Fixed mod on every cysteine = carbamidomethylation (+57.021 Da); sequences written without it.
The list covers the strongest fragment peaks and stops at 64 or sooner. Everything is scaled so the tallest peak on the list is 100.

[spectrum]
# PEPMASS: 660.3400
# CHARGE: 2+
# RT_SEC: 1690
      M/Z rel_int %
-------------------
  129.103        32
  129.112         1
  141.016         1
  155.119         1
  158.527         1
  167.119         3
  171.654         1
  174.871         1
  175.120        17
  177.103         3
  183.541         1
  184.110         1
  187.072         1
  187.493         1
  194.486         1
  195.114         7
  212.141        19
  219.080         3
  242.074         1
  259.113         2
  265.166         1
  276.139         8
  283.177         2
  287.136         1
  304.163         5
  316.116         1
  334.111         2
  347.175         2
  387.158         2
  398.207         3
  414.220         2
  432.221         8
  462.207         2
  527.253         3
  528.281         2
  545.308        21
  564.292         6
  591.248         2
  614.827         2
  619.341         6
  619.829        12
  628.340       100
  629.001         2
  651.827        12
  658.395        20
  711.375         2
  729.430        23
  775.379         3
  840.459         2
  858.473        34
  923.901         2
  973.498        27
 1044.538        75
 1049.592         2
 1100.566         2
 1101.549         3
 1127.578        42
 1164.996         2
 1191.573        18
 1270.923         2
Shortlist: {"KM(+15.99)ADEAILQER": "99%"}
Modified residues: oxidation on M2
Chemical formula: C54H94N16O20S
Mass error: +7.8 ppm
Bonds covered: 10 of 10
Stretches of unproven order: none
Peak assignments: y1 (175.12) | y2 (304.16) | y3 (432.22) | y4 (545.31) | y5 (658.40) | y6 (729.43) | y7 (858.47) | y8 (973.50) | y9 (1044.54) | y10 (1191.57) | b2 (276.14) | b3 (347.18) | b4 (462.21) | b5 (591.25) | y2-NH3 (287.14) | y4-NH3 (528.28) | y7-H2O (840.46) | y10-CH4SO (1127.58) | b2-CH4SO (212.14) | b2-NH3 (259.11) | b3-CH4SO (283.18) | b4-CH4SO (398.21) | b5-CH4SO (527.25) | b7-CH4SO (711.38) | precursor-CH4SO(2+) (628.34) | precursor-NH3(2+) (651.83) | AD internal (187.07) | M(+15.99)A internal (219.08) | ADE internal (316.12) | M(+15.99)AD internal (334.11)

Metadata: Taxon: Homo sapiens. Precursor fragmentation: HCD.